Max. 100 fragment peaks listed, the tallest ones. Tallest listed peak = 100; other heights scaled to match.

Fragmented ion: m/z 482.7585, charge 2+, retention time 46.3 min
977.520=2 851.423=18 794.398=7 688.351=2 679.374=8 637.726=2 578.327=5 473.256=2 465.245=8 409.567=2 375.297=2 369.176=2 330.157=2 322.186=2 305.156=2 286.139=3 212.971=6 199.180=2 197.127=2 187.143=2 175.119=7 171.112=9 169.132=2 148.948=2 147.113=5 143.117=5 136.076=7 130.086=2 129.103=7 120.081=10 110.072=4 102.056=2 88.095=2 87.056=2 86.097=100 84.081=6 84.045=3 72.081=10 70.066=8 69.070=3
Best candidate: IGDTIE[Methyl]FR [0.90]
Modified residues: methylation on E6 | Molecular formula: C43H69N11O14 | Theoretical neutral mass: 963.5025 Da | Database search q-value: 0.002 | Source protein: NADH-cytochrome b5 reductase 3 (CYB5R3, P07514) | Residues: 136-143 | Taxon: Bos taurus | Neutral mass: 963.502 Da
Fragment assignments: 86.10 (imm. L/I); 120.08 (imm. F); 143.12 (a2); 171.11 (b2); 175.12 (y1); 286.14 (b3); 322.19 (y2); 369.18 (b4-H2O); 465.25 (y3); 578.33 (y4); 679.37 (y5); 794.40 (y6); 851.42 (y7)

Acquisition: Taxon: Bos taurus. Experimental condition: strain: German Holstein; material: kidney cortex and medulla; medium: total mixed ration, 15% crude protein. Digestion enzyme: trypsin. Spectra from Q Exactive HF.